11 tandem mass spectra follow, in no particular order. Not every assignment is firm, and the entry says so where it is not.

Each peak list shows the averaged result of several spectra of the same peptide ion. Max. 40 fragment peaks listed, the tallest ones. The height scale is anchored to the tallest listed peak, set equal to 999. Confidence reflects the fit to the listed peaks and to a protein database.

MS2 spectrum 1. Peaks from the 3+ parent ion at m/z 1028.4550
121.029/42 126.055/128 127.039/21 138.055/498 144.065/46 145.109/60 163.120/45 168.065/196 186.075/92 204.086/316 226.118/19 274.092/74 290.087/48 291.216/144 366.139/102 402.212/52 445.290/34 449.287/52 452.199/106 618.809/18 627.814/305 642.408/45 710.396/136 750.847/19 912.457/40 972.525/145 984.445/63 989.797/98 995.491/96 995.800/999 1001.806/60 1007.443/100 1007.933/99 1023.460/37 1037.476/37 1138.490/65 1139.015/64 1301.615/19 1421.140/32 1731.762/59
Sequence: [iTRAQ4plex]-RVIENTDGS[Phospho]EEEMDARDSDFNGTK[iTRAQ4plex] (90%)
Modified residues: an iTRAQ 4-plex tag on the N-terminus, phosphorylation on S9 and an iTRAQ 4-plex tag on K24 | Theoretical neutral mass: 3082.3430 Da | Intensity explained: 50% | Protein: Myosin-11 (Myh11, O08638) | Residues: 1946-1969 | Order not fixed by the main ion series: R1-E4, N5-D7, G8-E12, M13-D14, A15-D17, S18-D19, F20-N21, G22-T23
Fragment assignments:
121.029/42[none] 126.055/128[none] 127.039/21[none] 138.055/498[none] 144.065/46[none] 145.109/60[cleaved tag] 163.120/45[none] 168.065/196[none] 186.075/92[none] 204.086/316[none] 226.118/19[none] 274.092/74[none] 290.087/48[none] 291.216/144[y1] 366.139/102[none] 402.212/52[none] 445.290/34[none] 449.287/52[y3] 452.199/106[none] 618.809/18[y10-H2O^2] 627.814/305[y10^2] 642.408/45[b4] 710.396/136[y5] 750.847/19[y12^2] 912.457/40[y7] 972.525/145[b7] 984.445/63[none] 989.797/98[none] 995.491/96[none] 995.800/999[precursor-H3PO4^3] 1001.806/60[none] 1007.443/100[y17-H3PO4^2] 1007.933/99[y17-H3PO4^2 13C] 1023.460/37[none] 1037.476/37[b17-H3PO4^2] 1138.490/65[b19-H3PO4^2] 1139.015/64[none] 1301.615/19[none] 1421.140/32[none] 1731.762/59[b14-H3PO4]

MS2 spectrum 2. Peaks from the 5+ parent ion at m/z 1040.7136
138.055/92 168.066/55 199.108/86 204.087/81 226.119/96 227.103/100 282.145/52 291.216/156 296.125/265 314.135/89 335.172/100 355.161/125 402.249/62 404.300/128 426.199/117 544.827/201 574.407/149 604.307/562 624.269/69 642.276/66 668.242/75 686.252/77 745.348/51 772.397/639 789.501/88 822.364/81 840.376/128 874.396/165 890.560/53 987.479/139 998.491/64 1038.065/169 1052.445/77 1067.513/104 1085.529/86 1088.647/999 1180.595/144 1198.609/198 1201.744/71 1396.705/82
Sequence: [iTRAQ4plex]-ASVSDPAPESLPTPQEASEPPAS[Phospho]PSSPLSSPPSFSTQEIPTTSQGLLK[iTRAQ4plex] (25%); alternatively [iTRAQ4plex]-ASVSDPAPESLPTPQEASEPPASPSS[Phospho]PLSSPPSFSTQEIPTTSQGLLK[iTRAQ4plex] (25%); alternatively [iTRAQ4plex]-ASVSDPAPESLPTPQEASEPPASPSSPLSS[Phospho]PPSFSTQEIPTTSQGLLK[iTRAQ4plex] (20%); alternatively [iTRAQ4plex]-ASVSDPAPESLPTPQEAS[Phospho]EPPASPSSPLSSPPSFSTQEIPTTSQGLLK[iTRAQ4plex] (5%)
Fragment assignments (best match):
138.055/92[none] 168.066/55[none] 199.108/86[internal-PT] 204.087/81[none] 226.119/96[internal-PQ] 227.103/100[internal-PE] 282.145/52[internal-SPP] 291.216/156[y1] 296.125/265[internal-PES-H2O] 314.135/89[internal-PES] 335.172/100[none] 355.161/125[internal-PQE] 402.249/62[b3] 404.300/128[y2] 426.199/117[internal-PQEA] 544.827/201[y9^2] 574.407/149[y4] 604.307/562[b5] 624.269/69[none] 642.276/66[internal-PQEASE] 668.242/75[none] 686.252/77[none] 745.348/51[none] 772.397/639[b7] 789.501/88[y6] 822.364/81[none] 840.376/128[none] 874.396/165[none] 890.560/53[none] 987.479/139[none] 998.491/64[b9] 1038.065/169[y18^2] 1052.445/77[none] 1067.513/104[b10-H2O] 1085.529/86[b10] 1088.647/999[y9] 1180.595/144[b11-H2O] 1198.609/198[b11] 1201.744/71[none] 1396.705/82[b13]

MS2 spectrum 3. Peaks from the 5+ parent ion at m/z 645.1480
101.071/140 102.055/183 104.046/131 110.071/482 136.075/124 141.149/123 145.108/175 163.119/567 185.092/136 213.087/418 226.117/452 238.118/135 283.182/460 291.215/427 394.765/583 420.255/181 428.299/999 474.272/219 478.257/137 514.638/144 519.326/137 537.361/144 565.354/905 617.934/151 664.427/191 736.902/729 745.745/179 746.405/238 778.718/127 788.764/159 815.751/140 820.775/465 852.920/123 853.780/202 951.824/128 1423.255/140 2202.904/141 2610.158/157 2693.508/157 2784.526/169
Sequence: [iTRAQ4plex]-IVAHVPQT[Phospho]PVRPETPNRTPSAMVVEK[iTRAQ4plex] (55%); alternatively [iTRAQ4plex]-IVAHVPQTPVRPET[Phospho]PNRTPSAMVVEK[iTRAQ4plex] (30%)
Protein: Transcription initiation factor TFIID subunit 3 (Taf3, Q5HZG4) | Residues: 326-351
Fragment assignments (best match):
101.071/140[Imm-Q] 102.055/183[Imm-E] 104.046/131[none] 110.071/482[Imm-H] 136.075/124[none] 141.149/123[none] 145.108/175[cleaved tag] 163.119/567[none] 185.092/136[internal-PS] 213.087/418[none] 226.117/452[internal-PQ] 238.118/135[none] 283.182/460[b4^2] 291.215/427[y1] 394.765/583[none] 420.255/181[y2] 428.299/999[b3] 474.272/219[none] 478.257/137[none] 514.638/144[none] 519.326/137[y3] 537.361/144[a4] 565.354/905[b4] 617.934/151[none] 664.427/191[b5] 736.902/729[y12^2] 745.745/179[none] 746.405/238[none] 778.718/127[none] 788.764/159[none] 815.751/140[none] 820.775/465[none] 852.920/123[none] 853.780/202[none] 951.824/128[none] 1423.255/140[none] 2202.904/141[none] 2610.158/157[none] 2693.508/157[none] 2784.526/169[none]

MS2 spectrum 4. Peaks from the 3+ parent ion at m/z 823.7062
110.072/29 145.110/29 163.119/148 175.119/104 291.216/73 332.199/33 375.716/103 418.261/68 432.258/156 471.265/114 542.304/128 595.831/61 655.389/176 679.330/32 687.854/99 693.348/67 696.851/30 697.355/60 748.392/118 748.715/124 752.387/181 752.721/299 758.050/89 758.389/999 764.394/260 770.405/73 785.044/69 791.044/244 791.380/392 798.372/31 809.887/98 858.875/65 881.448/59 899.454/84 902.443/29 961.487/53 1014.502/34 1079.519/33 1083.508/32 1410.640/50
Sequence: [iTRAQ4plex]-RRHS[Phospho]SLPTES[Phospho]DEDIAPAQR (90%); alternatively [iTRAQ4plex]-RRHSS[Phospho]LPTES[Phospho]DEDIAPAQR (10%)
Modified residues: an iTRAQ 4-plex tag on the N-terminus, phosphorylation on S4 and phosphorylation on S10 | Theoretical neutral mass: 2468.0968 Da | Intensity explained: 42% | Protein: AP-3 complex subunit delta-1 (Ap3d1, O54774) | Residues: 751-769 | Order not fixed by the main ion series: R1-L6, P7-S10, P16-Q18
Fragment assignments (best match):
110.072/29[Imm-H] 145.110/29[cleaved tag] 163.119/148[none] 175.119/104[y1] 291.216/73[none] 332.199/33[b4-H3PO4^2] 375.716/103[b5-H3PO4^2] 418.261/68[none] 432.258/156[b6-H3PO4^2] 471.265/114[y4] 542.304/128[y5] 595.831/61[b9-H3PO4^2] 655.389/176[y6] 679.330/32[b10-H3PO4^2] 687.854/99[none] 693.348/67[none] 696.851/30[none] 697.355/60[none] 748.392/118[none] 748.715/124[none] 752.387/181[none] 752.721/299[none] 758.050/89[none] 758.389/999[none] 764.394/260[none] 770.405/73[y7] 785.044/69[none] 791.044/244[precursor-H3PO4^3] 791.380/392[precursor-H3PO4^3 13C] 798.372/31[none] 809.887/98[none] 858.875/65[b13-H3PO4^2] 881.448/59[y8-H2O] 899.454/84[y8] 902.443/29[none] 961.487/53[b6] 1014.502/34[y9] 1079.519/33[none] 1083.508/32[y10-H3PO4] 1410.640/50[y13-H3PO4]

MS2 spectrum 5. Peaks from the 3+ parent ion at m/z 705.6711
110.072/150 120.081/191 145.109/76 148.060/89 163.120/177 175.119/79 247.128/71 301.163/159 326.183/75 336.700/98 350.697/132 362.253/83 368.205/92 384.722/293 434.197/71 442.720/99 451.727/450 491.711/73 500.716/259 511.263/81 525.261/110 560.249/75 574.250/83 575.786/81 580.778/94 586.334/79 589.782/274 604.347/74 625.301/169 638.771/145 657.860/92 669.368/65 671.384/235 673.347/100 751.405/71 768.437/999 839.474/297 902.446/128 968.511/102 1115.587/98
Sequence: [iTRAQ4plex]-GSRSS[Phospho]VSDFEAPGGRPSVV (45%); alternatively [iTRAQ4plex]-GSRS[Phospho]SVSDFEAPGGRPSVV (20%); alternatively [iTRAQ4plex]-GS[Phospho]RSSVSDFEAPGGRPSVV (20%)
Protein: Proline-rich protein 5 (Prr5, Q812A5) | Residues: 369-387
Fragment assignments (best match):
110.072/150[none] 120.081/191[Imm-F] 145.109/76[cleaved tag] 148.060/89[none] 163.120/177[none] 175.119/79[none] 247.128/71[none] 301.163/159[b5-H3PO4^2] 326.183/75[none] 336.700/98[none] 350.697/132[b6-H3PO4^2] 362.253/83[none] 368.205/92[internal-PGGR] 384.722/293[y8^2] 434.197/71[b7-H2O^2] 442.720/99[none] 451.727/450[b8-H3PO4^2] 491.711/73[b8-H2O^2] 500.716/259[b8^2] 511.263/81[none] 525.261/110[b9-H3PO4^2] 560.249/75[none] 574.250/83[b9^2] 575.786/81[none] 580.778/94[none] 586.334/79[none] 589.782/274[b10-H3PO4^2] 604.347/74[none] 625.301/169[b11-H3PO4^2] 638.771/145[b10^2] 657.860/92[none] 669.368/65[none] 671.384/235[y7] 673.347/100[none] 751.405/71[y8-NH3] 768.437/999[y8] 839.474/297[y9] 902.446/128[b8-H3PO4] 968.511/102[y10] 1115.587/98[y11]

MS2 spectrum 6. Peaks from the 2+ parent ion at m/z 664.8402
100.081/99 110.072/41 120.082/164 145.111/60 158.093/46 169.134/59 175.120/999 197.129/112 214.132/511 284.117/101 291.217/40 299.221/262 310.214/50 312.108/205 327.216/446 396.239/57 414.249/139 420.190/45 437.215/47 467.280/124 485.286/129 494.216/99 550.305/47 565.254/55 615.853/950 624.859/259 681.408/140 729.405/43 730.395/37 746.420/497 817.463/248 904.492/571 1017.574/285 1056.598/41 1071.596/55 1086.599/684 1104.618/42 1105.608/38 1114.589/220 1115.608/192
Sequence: [iTRAQ4plex]-S[Phospho]ISAPVIFDR (99%)
Modified residues: an iTRAQ 4-plex tag on the N-terminus and phosphorylation on S1 | Theoretical neutral mass: 1327.6659 Da | Intensity explained: 67% | Protein: Sorting nexin-2 (Snx2, Q9CWK8) | Residues: 117-126 | Order not fixed by the main ion series: P5-V6, F8-D9
Fragment assignments:
100.081/99[none] 110.072/41[none] 120.082/164[Imm-F] 145.111/60[cleaved tag] 158.093/46[y1-NH3] 169.134/59[internal-PV-CO] 175.120/999[y1] 197.129/112[internal-PV] 214.132/511[none] 284.117/101[a1] 291.217/40[none] 299.221/262[none] 310.214/50[internal-PVI] 312.108/205[b1] 327.216/446[b2-H3PO4] 396.239/57[none] 414.249/139[b3-H3PO4] 420.190/45[y3-NH3] 437.215/47[y3] 467.280/124[none] 485.286/129[b4-H3PO4] 494.216/99[b3-H2O] 550.305/47[y4] 565.254/55[b4-H2O] 615.853/950[precursor-H3PO4^2] 624.859/259[none] 681.408/140[b6-H3PO4] 729.405/43[none] 730.395/37[none] 746.420/497[y6] 817.463/248[y7] 904.492/571[y8] 1017.574/285[y9] 1056.598/41[none] 1071.596/55[none] 1086.599/684[none] 1104.618/42[none] 1105.608/38[none] 1114.589/220[none] 1115.608/192[none]

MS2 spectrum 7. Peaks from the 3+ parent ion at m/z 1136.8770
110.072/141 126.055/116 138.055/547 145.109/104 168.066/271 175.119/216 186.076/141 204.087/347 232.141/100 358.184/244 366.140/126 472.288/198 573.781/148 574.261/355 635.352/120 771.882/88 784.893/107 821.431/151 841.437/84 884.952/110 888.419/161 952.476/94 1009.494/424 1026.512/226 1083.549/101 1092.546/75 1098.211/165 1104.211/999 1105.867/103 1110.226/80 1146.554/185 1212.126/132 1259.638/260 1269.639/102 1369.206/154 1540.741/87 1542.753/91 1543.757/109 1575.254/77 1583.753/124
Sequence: [iTRAQ4plex]-SGS[Phospho]TDSLNPRPQTTISPADLHGMWYPTVR (85%); alternatively [iTRAQ4plex]-S[Phospho]GSTDSLNPRPQTTISPADLHGMWYPTVR (5%); alternatively [iTRAQ4plex]-SGST[Phospho]DSLNPRPQTTISPADLHGMWYPTVR (5%)
Modified residues: an iTRAQ 4-plex tag on the N-terminus and phosphorylation on S3 | Theoretical neutral mass: 3407.6091 Da | Intensity explained: 67% | Protein: Conserved oligomeric Golgi complex subunit 3 (Cog3, Q8CI04) | Residues: 523-551 | Order not fixed by the main ion series: G2-D5, S6-N8, P9-S16, P17-D19, P26-V28
Fragment assignments (best match):
110.072/141[Imm-H] 126.055/116[none] 138.055/547[none] 145.109/104[cleaved tag] 168.066/271[none] 175.119/216[y1] 186.076/141[none] 204.087/347[none] 232.141/100[b1] 358.184/244[b3-H3PO4] 366.140/126[none] 472.288/198[y4] 573.781/148[y9^2] 574.261/355[b5-H3PO4] 635.352/120[y5] 771.882/88[y13^2] 784.893/107[b14-H3PO4^2] 821.431/151[y6] 841.437/84[b15-H3PO4^2] 884.952/110[b16-H3PO4^2] 888.419/161[b8-H3PO4] 952.476/94[y7] 1009.494/424[y8] 1026.512/226[b19-H3PO4^2] 1083.549/101[none] 1092.546/75[none] 1098.211/165[none] 1104.211/999[precursor-H3PO4^3] 1105.867/103[none] 1110.226/80[none] 1146.554/185[y9] 1212.126/132[y21^2] 1259.638/260[y10] 1269.639/102[none] 1369.206/154[y24^2] 1540.741/87[none] 1542.753/91[y13] 1543.757/109[y13 13C] 1575.254/77[none] 1583.753/124[none]

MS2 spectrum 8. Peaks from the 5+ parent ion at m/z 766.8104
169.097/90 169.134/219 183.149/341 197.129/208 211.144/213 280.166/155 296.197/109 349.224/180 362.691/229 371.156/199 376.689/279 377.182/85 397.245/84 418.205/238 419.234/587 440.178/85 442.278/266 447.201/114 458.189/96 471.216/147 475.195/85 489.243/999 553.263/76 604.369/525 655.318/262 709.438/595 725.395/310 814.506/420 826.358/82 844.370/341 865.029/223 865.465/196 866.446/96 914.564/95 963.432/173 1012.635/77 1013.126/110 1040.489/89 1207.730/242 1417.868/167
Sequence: [iTRAQ4plex]-DSAAPS[Phospho]PIPASDSLSADPVVTPLPLPLK[iTRAQ4plex]PGEPGLR (90%)
Modified residues: an iTRAQ 4-plex tag on the N-terminus, phosphorylation on S6 and an iTRAQ 4-plex tag on K28 | Theoretical neutral mass: 3829.0158 Da | Intensity explained: 68% | Protein: FK506-binding protein 15 (Fkbp15, Q6P9Q6) | Residues: 305-339 | Order not fixed by the main ion series: D1-A3, P5-I8, P9-V19, P22-L23, P24-L25, P26-K28, P29-E31, P32-R35
Fragment assignments:
169.097/90[internal-AP] 169.134/219[internal-PV-CO] 183.149/341[internal-PI-CO] 197.129/208[internal-PV] 211.144/213[internal-PI] 280.166/155[none] 296.197/109[internal-PVV] 349.224/180[none] 362.691/229[none] 371.156/199[internal-PASD] 376.689/279[none] 377.182/85[none] 397.245/84[internal-PVVT] 418.205/238[b3] 419.234/587[none] 440.178/85[none] 442.278/266[y4] 447.201/114[none] 458.189/96[internal-PASDS] 471.216/147[none] 475.195/85[internal-PS[Phospho]PI] 489.243/999[b4] 553.263/76[none] 604.369/525[y10^2] 655.318/262[b6-H3PO4] 709.438/595[y12^2] 725.395/310[y7] 814.506/420[y14^2] 826.358/82[none] 844.370/341[none] 865.029/223[y15^2] 865.465/196[none] 866.446/96[none] 914.564/95[y16^2] 963.432/173[b8] 1012.635/77[none] 1013.126/110[none] 1040.489/89[none] 1207.730/242[y10] 1417.868/167[y12]

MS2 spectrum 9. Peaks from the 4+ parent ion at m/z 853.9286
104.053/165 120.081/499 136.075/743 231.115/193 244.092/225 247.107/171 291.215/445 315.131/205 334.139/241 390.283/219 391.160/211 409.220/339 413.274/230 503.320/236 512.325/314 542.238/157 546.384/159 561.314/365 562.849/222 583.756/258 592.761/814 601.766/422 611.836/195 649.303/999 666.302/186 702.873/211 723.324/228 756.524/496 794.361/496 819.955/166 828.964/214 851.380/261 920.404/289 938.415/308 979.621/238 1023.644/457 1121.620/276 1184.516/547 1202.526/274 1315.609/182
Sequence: [iTRAQ4plex]-YTPC[Carbamidomethyl]GAGSYTIMVLFADQATPTS[Phospho]PIRVK[iTRAQ4plex] (98%)
Modified residues: an iTRAQ 4-plex tag on the N-terminus, carbamidomethylation on C4, phosphorylation on S23 and an iTRAQ 4-plex tag on K28 | Theoretical neutral mass: 3411.6852 Da | Intensity explained: 71% | Protein: Filamin-A (Flna, Q8BTM8) | Residues: 838-865 | Order not fixed by the main ion series: Y1-T2, P3-C4, Y9-T10, M12-A19, P21-S23, P24-I25
Fragment assignments:
104.053/165[Imm-M] 120.081/499[Imm-F] 136.075/743[Imm-Y] 231.115/193[internal-MV] 244.092/225[internal-DQ] 247.107/171[none] 291.215/445[y1] 315.131/205[internal-ADQ] 334.139/241[internal-FAD] 390.283/219[y2] 391.160/211[none] 409.220/339[b2] 413.274/230[y6-H3PO4^2] 503.320/236[none] 512.325/314[y8-H3PO4^2] 542.238/157[none] 546.384/159[y3] 561.314/365[y8^2] 562.849/222[y9-H3PO4^2] 583.756/258[none] 592.761/814[none] 601.766/422[none] 611.836/195[y9^2] 649.303/999[none] 666.302/186[b4] 702.873/211[y11-NH3^2] 723.324/228[b5] 756.524/496[y5] 794.361/496[b6] 819.955/166[none] 828.964/214[y14-H3PO4^2] 851.380/261[b7] 920.404/289[b8-H2O] 938.415/308[b8] 979.621/238[none] 1023.644/457[y8-H3PO4] 1121.620/276[y8] 1184.516/547[b10-H2O] 1202.526/274[b10] 1315.609/182[b11]

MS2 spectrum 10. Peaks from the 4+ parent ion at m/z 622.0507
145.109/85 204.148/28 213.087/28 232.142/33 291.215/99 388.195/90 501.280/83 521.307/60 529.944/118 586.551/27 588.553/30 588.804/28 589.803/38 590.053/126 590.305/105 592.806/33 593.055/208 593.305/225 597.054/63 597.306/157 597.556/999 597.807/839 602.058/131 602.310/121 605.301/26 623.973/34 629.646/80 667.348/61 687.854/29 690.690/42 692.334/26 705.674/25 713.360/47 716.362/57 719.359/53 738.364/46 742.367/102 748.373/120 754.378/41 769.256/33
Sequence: [iTRAQ4plex]-SS[Phospho]SLPSDRGPPARDSTETEK[iTRAQ4plex] (45%); alternatively [iTRAQ4plex]-SSS[Phospho]LPSDRGPPARDSTETEK[iTRAQ4plex] (35%); alternatively [iTRAQ4plex]-SSSLPS[Phospho]DRGPPARDSTETEK[iTRAQ4plex] (5%)
Protein: DENN domain-containing protein 4C (Dennd4c, A6H8H2) | Residues: 1272-1291
Fragment assignments (best match):
145.109/85[cleaved tag] 204.148/28[a1] 213.087/28[none] 232.142/33[b1] 291.215/99[y1] 388.195/90[b3-H3PO4] 501.280/83[b4-H3PO4] 521.307/60[y3] 529.944/118[y13^3] 586.551/27[none] 588.553/30[none] 588.804/28[none] 589.803/38[none] 590.053/126[none] 590.305/105[none] 592.806/33[none] 593.055/208[none] 593.305/225[none] 597.054/63[none] 597.306/157[y15^3] 597.556/999[precursor-H3PO4^4] 597.807/839[precursor-H3PO4^4 13C] 602.058/131[none] 602.310/121[none] 605.301/26[none] 623.973/34[none] 629.646/80[y16^3] 667.348/61[y17^3] 687.854/29[y11^2] 690.690/42[none] 692.334/26[none] 705.674/25[none] 713.360/47[none] 716.362/57[y12^2] 719.359/53[none] 738.364/46[none] 742.367/102[none] 748.373/120[none] 754.378/41[none] 769.256/33[none]

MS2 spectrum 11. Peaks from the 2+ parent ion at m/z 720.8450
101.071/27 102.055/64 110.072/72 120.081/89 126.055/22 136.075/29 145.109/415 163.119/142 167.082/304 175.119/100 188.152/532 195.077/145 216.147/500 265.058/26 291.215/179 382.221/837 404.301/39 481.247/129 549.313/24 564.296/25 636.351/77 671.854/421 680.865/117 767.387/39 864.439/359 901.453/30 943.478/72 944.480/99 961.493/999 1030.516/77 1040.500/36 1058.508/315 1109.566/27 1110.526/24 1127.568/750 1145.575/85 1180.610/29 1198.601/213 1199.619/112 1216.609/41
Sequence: [iTRAQ4plex]-APS[Phospho]PPMSQVFR (99%)
Modified residues: an iTRAQ 4-plex tag on the N-terminus and phosphorylation on S3 | Theoretical neutral mass: 1439.6754 Da | Intensity explained: 72% | Protein: Eukaryotic translation initiation factor 4E transporter (Eif4enif1, Q9EST3) | Residues: 561-571 | Order not fixed by the main ion series: P2-S3, Q8-F10
Fragment assignments:
101.071/27[Imm-Q] 102.055/64[none] 110.072/72[none] 120.081/89[Imm-F] 126.055/22[none] 136.075/29[none] 145.109/415[cleaved tag] 163.119/142[none] 167.082/304[none] 175.119/100[y1] 188.152/532[a1] 195.077/145[none] 216.147/500[b1] 265.058/26[internal-PS[Phospho]] 291.215/179[none] 382.221/837[b3-H3PO4] 404.301/39[none] 481.247/129[y8^2] 549.313/24[y4] 564.296/25[none] 636.351/77[y5] 671.854/421[precursor-H3PO4^2] 680.865/117[none] 767.387/39[y6] 864.439/359[y7] 901.453/30[none] 943.478/72[y8-H2O] 944.480/99[none] 961.493/999[y8] 1030.516/77[y9-H3PO4] 1040.500/36[none] 1058.508/315[none] 1109.566/27[none] 1110.526/24[none] 1127.568/750[y10-H3PO4] 1145.575/85[none] 1180.610/29[none] 1198.601/213[none] 1199.619/112[none] 1216.609/41[none]

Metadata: The sample comes from Mus musculus. Tandem mass spectra were obtained by HCD.